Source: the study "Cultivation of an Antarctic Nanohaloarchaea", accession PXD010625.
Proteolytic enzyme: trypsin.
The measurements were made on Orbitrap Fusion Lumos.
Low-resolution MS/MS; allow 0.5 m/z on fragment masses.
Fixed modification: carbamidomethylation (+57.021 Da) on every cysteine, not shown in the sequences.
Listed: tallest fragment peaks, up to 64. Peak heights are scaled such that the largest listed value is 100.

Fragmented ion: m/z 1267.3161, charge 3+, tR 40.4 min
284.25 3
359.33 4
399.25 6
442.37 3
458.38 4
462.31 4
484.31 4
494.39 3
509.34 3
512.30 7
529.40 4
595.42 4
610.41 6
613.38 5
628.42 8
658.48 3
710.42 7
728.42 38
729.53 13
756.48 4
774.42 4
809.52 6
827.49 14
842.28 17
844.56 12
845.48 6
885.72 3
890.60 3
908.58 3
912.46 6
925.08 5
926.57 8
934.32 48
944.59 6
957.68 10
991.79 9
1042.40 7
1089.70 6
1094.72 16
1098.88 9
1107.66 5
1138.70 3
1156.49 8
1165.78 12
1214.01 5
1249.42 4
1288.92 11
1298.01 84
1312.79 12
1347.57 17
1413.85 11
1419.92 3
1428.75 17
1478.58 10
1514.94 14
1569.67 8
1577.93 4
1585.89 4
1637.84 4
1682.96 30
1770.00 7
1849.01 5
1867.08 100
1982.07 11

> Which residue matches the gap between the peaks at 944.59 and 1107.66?
Gap: 163.07 | Match: tyrosine (Y) | Residue mass: 163.06

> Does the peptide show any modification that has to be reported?
Nope.

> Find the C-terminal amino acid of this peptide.
R = arginine.

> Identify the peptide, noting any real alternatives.
TGSITSVQAVYVPADDLTDPSPATTFAHLDATVVLAR [firm]

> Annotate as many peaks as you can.
- 458.38: y4
- 658.48: y6
- 729.53: y7
- 844.56: y8
- 957.68: y9
- 1094.72: y10
- 1165.78: y11
- 1312.79: y12
- 1413.85: y13
- 1514.94: y14
- 1585.89: y15
- 1682.96: y16
- 842.28: y16 2+
- 1770.00: y17
- 885.72: y17 2+
- 1867.08: y18
- 934.32: y18 2+
- 1982.07: y19
- 991.79: y19 2+
- 1042.40: y20 2+
- 1098.88: y21 2+
- 809.52: y23 3+
- 1249.42: y24 2+
- 1298.01: y25 2+
- 1347.57: y26 2+
- 1428.75: y27 2+
- 1478.58: y28 2+
- 1577.93: y30 2+
- 774.42: b8
- 944.59: b10
- 1107.66: b11
- 1849.01: y18-H2O
- 925.08: y18-H2O 2+
- 1288.92: y25-H2O 2+
- 1419.92: y27-H2O 2+
- 442.37: b5-H2O
- 529.40: b6-H2O
- 628.42: b7-H2O
- 756.48: b8-H2O
- 926.57: b10-H2O
- 827.49: b9-H2O or y8-NH3

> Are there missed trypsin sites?
None present.

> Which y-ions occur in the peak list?
y4, y6, y7, y8, y9, y10, y11, y12, y13, y14, y15, y16, y17, y18, y19, y20, y21, y23, y24, y25, y26, y27, y28 and y30.